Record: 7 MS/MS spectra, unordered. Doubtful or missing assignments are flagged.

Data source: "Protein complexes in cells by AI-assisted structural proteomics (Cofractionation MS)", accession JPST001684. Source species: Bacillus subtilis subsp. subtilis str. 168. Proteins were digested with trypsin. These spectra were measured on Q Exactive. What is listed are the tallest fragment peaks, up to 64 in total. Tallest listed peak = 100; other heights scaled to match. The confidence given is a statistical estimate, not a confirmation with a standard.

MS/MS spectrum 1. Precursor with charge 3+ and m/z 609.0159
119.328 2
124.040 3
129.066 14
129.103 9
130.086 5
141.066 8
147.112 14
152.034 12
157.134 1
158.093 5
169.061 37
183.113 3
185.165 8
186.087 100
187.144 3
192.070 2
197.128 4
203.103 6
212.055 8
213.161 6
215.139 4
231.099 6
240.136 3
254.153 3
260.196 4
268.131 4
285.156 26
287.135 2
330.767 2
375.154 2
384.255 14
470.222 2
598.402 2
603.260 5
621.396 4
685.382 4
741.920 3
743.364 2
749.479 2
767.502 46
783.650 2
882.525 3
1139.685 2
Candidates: no peptide assigned

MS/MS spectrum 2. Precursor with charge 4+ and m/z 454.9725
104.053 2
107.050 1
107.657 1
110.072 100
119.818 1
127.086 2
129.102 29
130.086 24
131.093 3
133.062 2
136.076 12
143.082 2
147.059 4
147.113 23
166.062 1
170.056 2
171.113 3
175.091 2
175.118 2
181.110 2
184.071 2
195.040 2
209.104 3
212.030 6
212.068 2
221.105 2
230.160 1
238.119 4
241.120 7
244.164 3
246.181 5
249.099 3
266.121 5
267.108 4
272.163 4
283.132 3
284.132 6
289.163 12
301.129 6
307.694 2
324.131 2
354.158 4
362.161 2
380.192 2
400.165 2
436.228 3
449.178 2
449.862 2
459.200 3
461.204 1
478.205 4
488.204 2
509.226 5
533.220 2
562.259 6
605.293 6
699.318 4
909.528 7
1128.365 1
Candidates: no peptide assigned

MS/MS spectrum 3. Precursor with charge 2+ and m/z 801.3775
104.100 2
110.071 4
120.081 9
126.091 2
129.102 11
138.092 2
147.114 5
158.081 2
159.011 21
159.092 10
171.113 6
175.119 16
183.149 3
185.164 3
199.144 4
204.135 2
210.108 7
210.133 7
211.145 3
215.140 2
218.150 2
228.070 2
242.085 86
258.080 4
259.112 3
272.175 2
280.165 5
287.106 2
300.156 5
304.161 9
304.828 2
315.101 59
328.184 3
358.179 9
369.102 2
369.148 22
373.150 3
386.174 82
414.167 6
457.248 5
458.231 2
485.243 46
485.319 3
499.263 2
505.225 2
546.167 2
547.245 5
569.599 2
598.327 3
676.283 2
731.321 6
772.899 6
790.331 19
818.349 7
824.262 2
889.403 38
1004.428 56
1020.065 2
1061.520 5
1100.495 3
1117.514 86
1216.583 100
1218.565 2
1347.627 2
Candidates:
1) IGEWLNASPEDQDK	0.65
Assigned peaks: y1-H2O = 129.102, y1 = 147.114, imm(W) = 159.092, b2 = 171.113, b3 = 300.156, y4 = 505.225, y6 = 731.321, y7 = 818.349, y8 = 889.403

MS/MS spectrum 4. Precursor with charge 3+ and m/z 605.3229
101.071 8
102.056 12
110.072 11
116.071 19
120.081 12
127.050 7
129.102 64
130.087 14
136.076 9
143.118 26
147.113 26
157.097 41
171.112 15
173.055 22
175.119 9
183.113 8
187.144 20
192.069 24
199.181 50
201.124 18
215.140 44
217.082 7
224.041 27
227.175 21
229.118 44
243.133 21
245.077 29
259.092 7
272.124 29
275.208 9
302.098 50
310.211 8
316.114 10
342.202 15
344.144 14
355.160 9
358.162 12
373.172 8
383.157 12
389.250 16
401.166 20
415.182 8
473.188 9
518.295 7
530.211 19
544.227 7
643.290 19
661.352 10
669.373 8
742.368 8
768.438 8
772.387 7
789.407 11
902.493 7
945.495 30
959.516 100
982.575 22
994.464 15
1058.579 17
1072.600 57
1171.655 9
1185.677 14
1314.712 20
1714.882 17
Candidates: unknown

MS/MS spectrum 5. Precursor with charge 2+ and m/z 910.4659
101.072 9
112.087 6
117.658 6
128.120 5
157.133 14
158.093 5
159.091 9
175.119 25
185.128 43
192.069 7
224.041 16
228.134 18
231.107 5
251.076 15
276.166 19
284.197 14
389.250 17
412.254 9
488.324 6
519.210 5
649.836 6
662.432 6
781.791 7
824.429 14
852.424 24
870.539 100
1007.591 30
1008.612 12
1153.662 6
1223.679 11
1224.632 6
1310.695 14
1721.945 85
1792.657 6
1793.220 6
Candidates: not identified

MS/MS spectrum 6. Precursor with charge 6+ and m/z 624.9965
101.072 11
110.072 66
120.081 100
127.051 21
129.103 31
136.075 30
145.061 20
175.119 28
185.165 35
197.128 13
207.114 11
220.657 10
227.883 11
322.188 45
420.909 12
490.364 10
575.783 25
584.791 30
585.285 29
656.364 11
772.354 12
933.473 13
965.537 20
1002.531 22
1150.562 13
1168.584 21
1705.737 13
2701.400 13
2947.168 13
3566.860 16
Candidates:
1) LAHPDREVYSIVGDGSFLMLHSELITAIQYNKK	0.60
Assigned peaks: imm(Q) = 101.072, imm(H) = 110.072, imm(F) = 120.081, GS-H2O internal = 127.051, y1-H2O = 129.103, imm(Y) = 136.075, GS internal = 145.061, b3 = 322.188, b10-H2O²⁺ = 575.783, b10²⁺ = 584.791, y8 = 965.537, b10-H2O = 1150.562, b10 = 1168.584

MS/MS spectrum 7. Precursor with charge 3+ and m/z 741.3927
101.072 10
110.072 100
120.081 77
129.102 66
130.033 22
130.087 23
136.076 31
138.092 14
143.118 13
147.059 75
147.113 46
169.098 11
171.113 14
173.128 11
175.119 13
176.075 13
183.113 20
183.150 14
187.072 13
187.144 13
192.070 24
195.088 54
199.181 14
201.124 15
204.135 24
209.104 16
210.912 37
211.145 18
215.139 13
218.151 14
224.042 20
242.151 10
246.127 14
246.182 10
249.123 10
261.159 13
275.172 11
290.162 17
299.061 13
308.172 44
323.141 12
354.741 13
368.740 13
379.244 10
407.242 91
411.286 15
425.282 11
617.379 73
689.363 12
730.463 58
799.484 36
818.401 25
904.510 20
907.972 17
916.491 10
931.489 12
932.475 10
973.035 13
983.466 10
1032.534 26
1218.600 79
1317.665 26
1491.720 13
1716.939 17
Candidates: unassigned